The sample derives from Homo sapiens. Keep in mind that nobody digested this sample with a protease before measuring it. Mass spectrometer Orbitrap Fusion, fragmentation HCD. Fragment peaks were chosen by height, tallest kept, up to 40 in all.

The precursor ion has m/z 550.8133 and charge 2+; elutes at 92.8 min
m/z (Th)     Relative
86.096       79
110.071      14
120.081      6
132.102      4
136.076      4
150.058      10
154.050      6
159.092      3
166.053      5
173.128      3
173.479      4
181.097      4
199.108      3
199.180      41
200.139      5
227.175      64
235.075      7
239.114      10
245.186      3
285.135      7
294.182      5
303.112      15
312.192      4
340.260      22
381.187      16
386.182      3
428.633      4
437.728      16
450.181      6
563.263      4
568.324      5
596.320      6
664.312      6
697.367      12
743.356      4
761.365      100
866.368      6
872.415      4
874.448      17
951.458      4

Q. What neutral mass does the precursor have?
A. It is 1099.612 Da, since (m/z − 1.00728) × 2 gives that value.

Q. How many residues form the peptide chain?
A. Length: 9 residues.

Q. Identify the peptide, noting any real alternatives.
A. LLIPTLFHM(ox) - almost certain

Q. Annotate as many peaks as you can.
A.
86.096,imm(L/I)
110.071,imm(H)
120.081,imm(F)
166.053,y1
181.097,int. PT-H2O
199.108,int. PT
199.180,a2
227.175,b2
239.114,y2-CH4SO
285.135,int. FH
294.182,int. IPT-H2O
303.112,y2
312.192,int. IPT
340.260,b3
381.187,y6^2
386.182,y3-CH4SO
437.728,y7^2
450.181,y3
563.263,y4
596.320,int. PTLFH
664.312,y5
697.367,y6-CH4SO
743.356,y6-H2O
761.365,y6
874.448,y7